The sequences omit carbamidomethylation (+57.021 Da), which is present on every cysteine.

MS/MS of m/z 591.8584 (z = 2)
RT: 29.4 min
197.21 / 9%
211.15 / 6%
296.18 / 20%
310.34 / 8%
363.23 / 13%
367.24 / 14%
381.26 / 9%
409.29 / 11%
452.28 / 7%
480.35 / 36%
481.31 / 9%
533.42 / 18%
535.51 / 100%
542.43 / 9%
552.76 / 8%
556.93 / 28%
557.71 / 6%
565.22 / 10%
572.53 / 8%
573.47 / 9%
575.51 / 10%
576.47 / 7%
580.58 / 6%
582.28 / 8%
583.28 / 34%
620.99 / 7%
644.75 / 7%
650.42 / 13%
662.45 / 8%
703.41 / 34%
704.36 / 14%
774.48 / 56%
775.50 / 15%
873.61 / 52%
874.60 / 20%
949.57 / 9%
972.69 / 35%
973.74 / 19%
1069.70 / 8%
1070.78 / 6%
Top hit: IPVVAIGGISEK
Est. probability: 99%
PTMs: none
Formula: C54H95N13O16
Calculated monoisotopic mass: 1181.7020 Da
Precursor mass error: +0.2 ppm
Share of listed intensity explained: 75%
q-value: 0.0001
Protein: Thiamine-phosphate synthase (thiE, A0ABT5UP36)
Observed mass: 1181.702 Da
Labelled peaks: 363.23 = y_3 | 533.42 = y_5 | 703.41 = y_7 | 774.48 = y_8 | 873.61 = y_9 | 972.69 = y_10 | 1069.70 = y_11 | 535.51 = y_11^2 | 211.15 = b_2 | 310.34 = b_3 | 409.29 = b_4 | 480.35 = b_5 | 650.42 = b_7 | 575.51 = b_6-18 | 381.26 = a_4 | 452.28 = a_5 | 583.28 = precursor-18^2 | 481.31 = b_5+i | 704.36 = y_7+i | 775.50 = y_8+i | 874.60 = y_9+i | 973.74 = y_10+i | 1070.78 = y_11+i

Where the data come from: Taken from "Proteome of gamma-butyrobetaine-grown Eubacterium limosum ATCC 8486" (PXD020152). The sample was prepared from Eubacterium limosum. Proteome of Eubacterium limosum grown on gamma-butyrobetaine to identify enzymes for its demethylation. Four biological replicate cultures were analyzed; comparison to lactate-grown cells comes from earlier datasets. Recorded for this sample: strain: ATCC 8486; genome: CP019962.1; material: cells; treatment: gamma-butyrobetaine as growth substrate; dose: 50 mM; medium: defined anaerobic low salt medium. Digestion protease: trypsin. Instrument of acquisition: Orbitrap Fusion. Low-resolution MS/MS; allow 0.5 m/z on fragment masses.